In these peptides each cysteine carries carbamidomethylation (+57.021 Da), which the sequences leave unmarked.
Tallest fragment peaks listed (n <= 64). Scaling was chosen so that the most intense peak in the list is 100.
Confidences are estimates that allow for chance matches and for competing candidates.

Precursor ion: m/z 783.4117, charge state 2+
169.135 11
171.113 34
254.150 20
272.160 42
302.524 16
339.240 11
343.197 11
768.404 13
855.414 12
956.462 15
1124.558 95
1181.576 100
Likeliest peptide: VATLGPATSTYETVR, 0.90
Formula: C68H112N18O24
Monoisotopic mass: 1564.8097 Da
Intensity explained: 86%
Backbone bonds with an ion: 6 of 14
Observed mass: 1564.809 Da
Residues whose order the peaks leave open: V1-A2, P6-A7, S9-R15
Fragment matches:
169.135 11 ?
171.113 34 b2
254.150 20 b3-H2O
272.160 42 b3
302.524 16 ?
339.240 11 ?
343.197 11 int(ATLG)
768.404 13 ?
855.414 12 y7
956.462 15 y8
1124.558 95 y10
1181.576 100 y11

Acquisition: The sample material stems from Microbacterium sp. Recorded for this sample: strain: HG3. The proteins had been digested by trypsin. The data come from Q Exactive HF.